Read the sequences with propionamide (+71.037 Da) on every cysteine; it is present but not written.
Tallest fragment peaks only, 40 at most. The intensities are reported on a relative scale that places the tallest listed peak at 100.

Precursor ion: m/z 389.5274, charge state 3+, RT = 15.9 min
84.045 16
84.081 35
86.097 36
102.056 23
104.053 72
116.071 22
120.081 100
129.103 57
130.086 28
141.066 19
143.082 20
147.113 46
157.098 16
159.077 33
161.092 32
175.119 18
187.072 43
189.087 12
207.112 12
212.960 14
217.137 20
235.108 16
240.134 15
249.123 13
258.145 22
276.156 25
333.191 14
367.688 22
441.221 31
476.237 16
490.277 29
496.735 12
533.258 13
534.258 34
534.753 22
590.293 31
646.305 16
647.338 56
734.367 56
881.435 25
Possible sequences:
* VGEFSGAN[Deamidated]KEK, 95%
PTMs: deamidation on N8 | Elemental formula: C50H79N13O19 | Intensity explained: 62% | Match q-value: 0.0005 | From protein: Thioredoxin (TXN, O97680) | Location: 86-96 | Taxon: Bos taurus | Precursor neutral mass: 1165.560 Da | Order not shown by the fragments: G6-K9
Peaks accounted for: {"y1": 147.11, "y2": 276.16, "y6": 647.34, "y7": 734.37, "y7^2": 367.69, "y8": 881.44, "y8^2": 441.22, "y10^2": 534.26, "b2": 157.10, "y1-NH3": 130.09, "y9-H2O^2": 496.74, "a2": 129.10, "a3": 258.15, "GE-CO internal": 159.08, "GE internal": 187.07, "FS-CO internal": 207.11, "FS internal": 235.11, "imm(E-H2O)": 84.05, "imm(K-NH3)": 84.08, "imm(E)": 102.06, "imm(F)": 120.08}

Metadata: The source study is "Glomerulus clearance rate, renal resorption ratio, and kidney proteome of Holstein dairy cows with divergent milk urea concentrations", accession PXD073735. Species: Bos taurus. The sample: strain: German Holstein; material: kidney cortex and medulla; medium: total mixed ration, 15% crude protein. The digest was prepared with trypsin. Spectra from Q Exactive HF.